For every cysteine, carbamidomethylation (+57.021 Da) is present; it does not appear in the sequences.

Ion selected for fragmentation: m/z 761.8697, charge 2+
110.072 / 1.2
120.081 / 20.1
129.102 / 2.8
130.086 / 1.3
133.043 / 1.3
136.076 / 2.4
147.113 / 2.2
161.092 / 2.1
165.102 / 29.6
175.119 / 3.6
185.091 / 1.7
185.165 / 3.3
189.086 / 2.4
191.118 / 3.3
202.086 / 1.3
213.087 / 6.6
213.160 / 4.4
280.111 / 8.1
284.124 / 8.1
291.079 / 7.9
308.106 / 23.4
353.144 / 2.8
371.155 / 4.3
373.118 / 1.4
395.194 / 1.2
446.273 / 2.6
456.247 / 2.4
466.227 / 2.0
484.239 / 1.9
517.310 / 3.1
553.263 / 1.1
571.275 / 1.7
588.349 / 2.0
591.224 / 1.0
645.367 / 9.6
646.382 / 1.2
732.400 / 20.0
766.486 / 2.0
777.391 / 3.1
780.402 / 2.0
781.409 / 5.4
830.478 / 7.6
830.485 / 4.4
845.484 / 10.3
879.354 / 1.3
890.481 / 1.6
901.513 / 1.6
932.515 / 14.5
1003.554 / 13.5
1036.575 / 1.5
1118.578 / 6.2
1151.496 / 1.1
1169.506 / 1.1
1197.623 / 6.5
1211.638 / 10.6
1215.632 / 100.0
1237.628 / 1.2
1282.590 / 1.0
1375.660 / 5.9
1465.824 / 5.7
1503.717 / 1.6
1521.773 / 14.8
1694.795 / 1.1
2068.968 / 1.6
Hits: {"FCPDASLSGAAGTLR": "secure, 99%"}
Modified residues: only the fixed ones
Calculated monoisotopic mass: 1521.7246 Da
Mass error: +0.2 ppm
Backbone bonds with an ion: 12 of 14
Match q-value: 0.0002
Measured neutral mass: 1521.725 Da
Residues the ladder does not order: G12-L14
Annotation: y1+ +R (175.119), y4+ +GTL (446.273), y5+ +A (517.310), y6+ +A (588.349), y7+ +G (645.367), y8+ +S (732.400), y9+ +L (845.484), y10+ +S (932.515), y11+ +A (1003.554), y12+ +D (1118.578), y13+ +P (1215.632), y14+ +C (1375.660), b2+ +FC (308.106), b5+ +PDA (591.224), y13-H2O+ (1197.623), a2+ (280.111), int(PD-CO) (185.091), int(PD) (213.087), int(PDA) (284.124), int(PDAS) (371.155), int(CPD) (373.118), int(PDASL) (484.239), int(PDASLS) (571.275), imm(F) (120.081), imm(C(cam)) (133.043)

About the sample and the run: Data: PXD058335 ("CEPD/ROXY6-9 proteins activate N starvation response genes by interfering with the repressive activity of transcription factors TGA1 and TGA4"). The sample was taken from Arabidopsis thaliana. Peptides were produced with trypsin as the protease. For these measurements the instrument was Q Exactive HF. Fragments with a clear isotope pattern were recalculated as singly charged ions.